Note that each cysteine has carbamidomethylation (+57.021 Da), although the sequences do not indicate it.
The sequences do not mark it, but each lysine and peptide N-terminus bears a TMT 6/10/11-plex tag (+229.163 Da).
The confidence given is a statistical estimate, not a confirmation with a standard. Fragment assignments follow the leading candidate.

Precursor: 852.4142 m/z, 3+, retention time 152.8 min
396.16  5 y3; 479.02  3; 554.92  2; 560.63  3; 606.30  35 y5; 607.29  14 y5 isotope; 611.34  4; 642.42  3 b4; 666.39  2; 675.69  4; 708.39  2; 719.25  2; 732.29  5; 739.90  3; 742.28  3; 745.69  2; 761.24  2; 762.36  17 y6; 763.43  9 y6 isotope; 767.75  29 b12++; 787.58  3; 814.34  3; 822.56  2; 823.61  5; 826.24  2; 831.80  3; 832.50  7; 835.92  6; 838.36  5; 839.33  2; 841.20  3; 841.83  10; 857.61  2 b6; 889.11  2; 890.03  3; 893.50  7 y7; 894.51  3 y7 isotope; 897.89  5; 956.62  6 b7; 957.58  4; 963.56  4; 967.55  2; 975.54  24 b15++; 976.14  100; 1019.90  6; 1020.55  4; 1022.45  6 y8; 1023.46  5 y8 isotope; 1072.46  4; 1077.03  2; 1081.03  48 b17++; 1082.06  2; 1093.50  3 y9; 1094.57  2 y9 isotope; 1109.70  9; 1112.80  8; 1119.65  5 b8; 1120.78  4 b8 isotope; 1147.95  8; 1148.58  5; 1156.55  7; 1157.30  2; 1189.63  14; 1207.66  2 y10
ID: IADISQVYTQNAEMRPLGCC (0.99)
Share of listed intensity explained: 45%
Cleavages seen: 11 of 19
Termini: one end was not made by the enzyme

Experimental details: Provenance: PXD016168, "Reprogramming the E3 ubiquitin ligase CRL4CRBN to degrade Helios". The sample was sourced from Homo sapiens. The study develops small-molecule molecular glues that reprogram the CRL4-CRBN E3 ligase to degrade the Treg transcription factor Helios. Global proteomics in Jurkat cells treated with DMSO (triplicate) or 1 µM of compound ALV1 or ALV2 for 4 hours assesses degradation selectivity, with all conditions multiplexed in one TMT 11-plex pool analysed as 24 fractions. Recorded for this sample: run type: fraction series; strain: Jurkat; material: cells; health: T-cell acute lymphoblastic leukemia cell line; time: 4 hours; tmt channels: vehicle (DMSO) x3, ALV1 1 µM, ALV2 1 µM; fraction: 17. Cleavage enzyme: trypsin. Instrument = Orbitrap Fusion Lumos; fragmentation = CID. The fragment scans are low resolution (about ±0.5 m/z).